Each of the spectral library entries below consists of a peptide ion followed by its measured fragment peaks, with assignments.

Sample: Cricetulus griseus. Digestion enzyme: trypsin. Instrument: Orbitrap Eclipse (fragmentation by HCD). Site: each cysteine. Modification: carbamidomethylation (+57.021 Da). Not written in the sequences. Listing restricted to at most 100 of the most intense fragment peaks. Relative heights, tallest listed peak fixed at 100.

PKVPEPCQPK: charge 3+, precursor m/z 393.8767
129.090: 5
129.102: 100 y(1)-H2O+
130.086: 24 y(1)-NH3+
131.118: 6
136.075: 19
147.112: 33 y(1)+
158.092: 4
159.076: 5
159.113: 6
175.118: 23
183.112: 6
187.108: 4
188.589: 5
197.129: 4
197.164: 6
197.644: 19
199.108: 4
200.139: 6
201.957: 6
211.102: 5
212.103: 6
219.149: 12
219.966: 10
225.098: 6
226.155: 9 b(2)+
227.102: 8
242.150: 6
242.184: 4
243.108: 5
244.164: 15 y(2)+
246.181: 6
249.098: 4
249.158: 4
262.166: 17
266.616: 17
267.108: 4
272.171: 5
276.164: 11 b(5)++
282.647: 5
289.096: 4
293.639: 8
295.140: 4
296.646: 8
302.153: 10
306.157: 8
312.177: 8
315.157: 25 y(5)++
325.161: 7
325.223: 14 b(3)+
326.168: 4 int. VPE
353.219: 9
354.217: 8
355.198: 7 y(3)-NH3+
357.212: 8
363.688: 6
365.190: 4
384.752: 20
385.749: 6
386.151: 22 int. PCQ
387.873: 10 precursor-H2O+++
388.207: 13 precursor-NH3+++
388.529: 9
391.682: 9
400.690: 7
403.213: 7
419.249: 6
436.255: 8
443.277: 5
446.262: 10
448.218: 8
452.254: 6
454.265: 6 int. KVPE
455.227: 4
466.247: 14
469.732: 5
490.242: 21
506.234: 5
512.253: 11
515.783: 7
523.325: 5
523.757: 6
524.254: 7
524.754: 10
525.246: 14
532.252: 18 y(4)+
541.783: 6 y(9)++
544.345: 13
545.332: 12
550.282: 22
551.295: 5
576.309: 6
589.306: 10
592.280: 6
629.306: 43 y(5)+
649.330: 13
657.429: 17
658.421: 11
689.392: 6
694.428: 5
740.343: 6 y(6)-H2O+
Confidence in the match: very high, 99%